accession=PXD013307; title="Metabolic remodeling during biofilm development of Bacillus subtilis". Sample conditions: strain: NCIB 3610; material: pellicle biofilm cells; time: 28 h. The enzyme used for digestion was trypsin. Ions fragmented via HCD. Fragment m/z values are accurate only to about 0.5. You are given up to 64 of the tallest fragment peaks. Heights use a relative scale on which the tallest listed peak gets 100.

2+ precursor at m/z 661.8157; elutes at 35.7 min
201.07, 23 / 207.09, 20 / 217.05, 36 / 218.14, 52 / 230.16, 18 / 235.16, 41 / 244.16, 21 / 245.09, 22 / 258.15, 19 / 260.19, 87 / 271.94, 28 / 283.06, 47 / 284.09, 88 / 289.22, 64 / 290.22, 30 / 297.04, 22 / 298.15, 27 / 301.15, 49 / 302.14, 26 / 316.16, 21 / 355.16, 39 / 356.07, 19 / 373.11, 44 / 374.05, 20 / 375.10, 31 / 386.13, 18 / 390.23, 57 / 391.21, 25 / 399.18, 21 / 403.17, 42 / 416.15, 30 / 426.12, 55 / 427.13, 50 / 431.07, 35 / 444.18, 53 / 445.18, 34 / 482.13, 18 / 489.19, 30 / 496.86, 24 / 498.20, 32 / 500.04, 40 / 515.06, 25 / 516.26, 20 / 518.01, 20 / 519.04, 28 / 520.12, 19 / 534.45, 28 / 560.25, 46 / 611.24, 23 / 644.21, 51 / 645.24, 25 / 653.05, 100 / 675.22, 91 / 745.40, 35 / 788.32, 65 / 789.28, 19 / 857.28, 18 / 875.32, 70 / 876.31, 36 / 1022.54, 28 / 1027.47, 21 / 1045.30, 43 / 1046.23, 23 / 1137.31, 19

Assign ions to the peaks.
ion	m/z
y2	260.19
b3-H2O	283.06
b3-NH3	284.09
b3	301.15
y3	375.10
b4-NH3	431.07
y4	489.19
b5-NH3	518.01
y5	560.25
p-H2O^2	653.05
y6	675.22
y7	788.32
y7 isotope	789.28
y8-H2O	857.28
y8	875.32
y8 isotope	876.31
y9	1022.54
y10	1137.31

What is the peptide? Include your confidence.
{"QGDFSLDANDIK": "firm, 99%"}

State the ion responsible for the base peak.
m/z: 653.05 | Ion: p-H2O^2 | Description: the whole peptide after loss of water

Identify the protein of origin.
Uncharacterized membrane protein YobI (yobI, O34784), residues 1050 to 1061.

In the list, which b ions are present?
b3.